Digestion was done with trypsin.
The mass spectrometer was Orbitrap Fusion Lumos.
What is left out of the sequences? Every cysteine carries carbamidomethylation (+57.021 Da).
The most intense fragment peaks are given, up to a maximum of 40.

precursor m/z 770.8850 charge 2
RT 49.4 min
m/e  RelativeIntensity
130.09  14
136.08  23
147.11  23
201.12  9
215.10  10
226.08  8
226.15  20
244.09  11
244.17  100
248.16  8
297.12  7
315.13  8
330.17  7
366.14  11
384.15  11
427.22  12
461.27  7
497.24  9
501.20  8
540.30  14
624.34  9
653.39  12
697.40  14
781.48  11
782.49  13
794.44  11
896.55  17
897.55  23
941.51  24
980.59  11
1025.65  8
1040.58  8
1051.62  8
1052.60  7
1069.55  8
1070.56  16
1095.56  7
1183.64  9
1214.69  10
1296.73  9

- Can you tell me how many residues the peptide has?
  14 residues.

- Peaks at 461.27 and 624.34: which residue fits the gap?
  The interval measures 163.07 and matches tyrosine (Y), residue mass 163.06.

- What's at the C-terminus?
  It is lysine (K).

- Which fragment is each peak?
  {"147.11": "y1+", "248.16": "y2+", "461.27": "y4+", "624.34": "y5+", "794.44": "y7+", "941.51": "y8+", "1040.58": "y9+", "215.10": "b2+", "501.20": "b5+", "130.09": "y1-NH3+", "136.08": "Y immonium"}

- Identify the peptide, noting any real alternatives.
  1) VDGNDVFAVYNVTK (confidence 0.99)

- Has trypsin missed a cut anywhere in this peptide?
  Missed cleavages: none.

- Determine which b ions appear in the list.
  b2 and b5.

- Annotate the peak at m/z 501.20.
  The peak at m/z 501.20 is the ion b5+, which here means the first 5 residues (VDGND), charge 1+.